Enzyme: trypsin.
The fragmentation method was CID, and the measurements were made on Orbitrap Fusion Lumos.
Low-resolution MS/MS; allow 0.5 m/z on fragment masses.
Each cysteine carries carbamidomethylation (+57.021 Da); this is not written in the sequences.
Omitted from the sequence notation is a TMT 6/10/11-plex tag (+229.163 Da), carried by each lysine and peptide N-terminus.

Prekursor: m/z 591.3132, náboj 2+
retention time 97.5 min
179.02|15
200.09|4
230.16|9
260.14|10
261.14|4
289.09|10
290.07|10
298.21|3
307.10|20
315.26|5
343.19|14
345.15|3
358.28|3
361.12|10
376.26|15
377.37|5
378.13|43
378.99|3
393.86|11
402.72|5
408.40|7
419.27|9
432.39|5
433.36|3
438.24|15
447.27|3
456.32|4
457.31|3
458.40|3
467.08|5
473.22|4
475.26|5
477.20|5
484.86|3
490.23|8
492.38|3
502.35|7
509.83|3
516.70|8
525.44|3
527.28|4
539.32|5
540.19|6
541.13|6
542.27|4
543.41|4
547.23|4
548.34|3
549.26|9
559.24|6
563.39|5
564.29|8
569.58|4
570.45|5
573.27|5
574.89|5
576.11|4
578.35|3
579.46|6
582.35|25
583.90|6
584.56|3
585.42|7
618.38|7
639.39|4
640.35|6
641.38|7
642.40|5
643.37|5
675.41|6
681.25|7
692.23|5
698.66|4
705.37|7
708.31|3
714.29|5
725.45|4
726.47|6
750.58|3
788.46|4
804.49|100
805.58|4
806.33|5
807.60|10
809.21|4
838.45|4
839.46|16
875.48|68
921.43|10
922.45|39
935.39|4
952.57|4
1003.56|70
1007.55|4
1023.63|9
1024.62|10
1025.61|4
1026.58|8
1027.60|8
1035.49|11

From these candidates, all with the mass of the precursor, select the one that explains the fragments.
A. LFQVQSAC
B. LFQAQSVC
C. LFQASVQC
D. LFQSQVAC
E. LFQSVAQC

The answer is E, LFQSVAQC. Count of matched b and y ions: 8 for A, 8 for B, 10 for C, 10 for D and 14 for E.

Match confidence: confident, 99%
Ion assignments:
m/z 804.49: b5
m/z 1003.56: b7
m/z 875.48: b6
m/z 378.13: y3
m/z 582.35: p-H2O²⁺
m/z 307.10: y2
m/z 839.46: y7
m/z 179.02: y1
m/z 343.19: b1
m/z 290.07: y2-NH3
m/z 289.09: y2-H2O
m/z 361.12: y3-NH3
m/z 564.29: y5
m/z 490.23: b2
m/z 705.37: b4
m/z 618.38: b3
m/z 692.23: y6
m/z 477.20: y4
m/z 315.26: a1
m/z 805.58: b5 isotope
m/z 547.23: y5-NH3
m/z 378.99: y3 isotope